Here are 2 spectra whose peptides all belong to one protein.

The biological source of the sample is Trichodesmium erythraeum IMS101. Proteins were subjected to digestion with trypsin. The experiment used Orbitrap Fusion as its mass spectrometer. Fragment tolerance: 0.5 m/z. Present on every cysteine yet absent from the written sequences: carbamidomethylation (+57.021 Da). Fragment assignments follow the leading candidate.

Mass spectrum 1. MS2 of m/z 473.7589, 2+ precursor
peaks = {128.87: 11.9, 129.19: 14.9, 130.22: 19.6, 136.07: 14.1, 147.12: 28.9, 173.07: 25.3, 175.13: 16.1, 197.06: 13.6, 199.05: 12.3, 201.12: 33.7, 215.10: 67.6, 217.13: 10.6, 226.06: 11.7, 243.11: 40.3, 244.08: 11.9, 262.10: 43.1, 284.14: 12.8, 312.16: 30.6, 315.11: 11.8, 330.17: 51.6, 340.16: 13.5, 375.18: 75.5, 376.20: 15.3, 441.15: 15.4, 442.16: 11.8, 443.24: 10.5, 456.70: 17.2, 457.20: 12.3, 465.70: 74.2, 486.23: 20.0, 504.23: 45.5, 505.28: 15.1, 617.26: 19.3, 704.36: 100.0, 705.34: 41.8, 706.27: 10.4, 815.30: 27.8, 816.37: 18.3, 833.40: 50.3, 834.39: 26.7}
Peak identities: {"y1": 147.12, "y2": 262.10, "y3": 375.18, "y4": 504.23, "y5": 617.26, "y6": 704.36, "y7": 833.40, "b2": 243.11, "b3": 330.17, "y4-H2O": 486.23, "b3-H2O": 312.16, "a2": 215.10, "prec-NH3^2": 465.70, "y3 13C": 376.20, "y4 13C": 505.28, "y6 13C": 705.34, "y7 13C": 834.39}
Top candidate: IESIELDK
Estimated probability: 0.99

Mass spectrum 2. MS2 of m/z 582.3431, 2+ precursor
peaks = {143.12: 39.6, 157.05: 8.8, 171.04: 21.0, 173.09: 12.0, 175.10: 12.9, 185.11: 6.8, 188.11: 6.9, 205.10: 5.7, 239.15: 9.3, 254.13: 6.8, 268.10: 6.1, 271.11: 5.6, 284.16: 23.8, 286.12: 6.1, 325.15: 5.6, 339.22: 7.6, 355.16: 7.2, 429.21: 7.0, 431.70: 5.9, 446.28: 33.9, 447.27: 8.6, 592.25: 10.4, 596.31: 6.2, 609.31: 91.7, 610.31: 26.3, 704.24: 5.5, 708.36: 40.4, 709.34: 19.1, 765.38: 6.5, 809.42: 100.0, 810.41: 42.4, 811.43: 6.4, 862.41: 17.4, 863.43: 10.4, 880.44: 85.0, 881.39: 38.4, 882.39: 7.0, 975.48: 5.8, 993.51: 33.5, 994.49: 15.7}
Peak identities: {"y1": 175.10, "y4": 446.28, "y5": 609.31, "y6": 708.36, "y7": 809.42, "y8": 880.44, "y9": 993.51, "b2": 171.04, "b3": 284.16, "b4": 355.16, "y1-H2O": 157.05, "y2-NH3": 271.11, "y4-NH3": 429.21, "y5-NH3": 592.25, "y8-H2O": 862.41, "y8-H2O^2": 431.70, "y9-H2O": 975.48, "a2": 143.12, "y4 13C": 447.27, "y5 13C": 610.31, "y6 13C": 709.34, "y7 13C": 810.41, "y8 13C": 881.39, "y9 13C": 994.49}
Top candidate: GILATVYGTLR
Estimated probability: 0.99

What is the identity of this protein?
N-acetyl-gamma-glutamyl-phosphate reductase (argC, Q110V5).

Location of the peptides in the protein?
IESIELDK (62-69), GILATVYGTLR (246-256).

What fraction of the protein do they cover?
Sequence coverage is 5% (19 of 352 residues).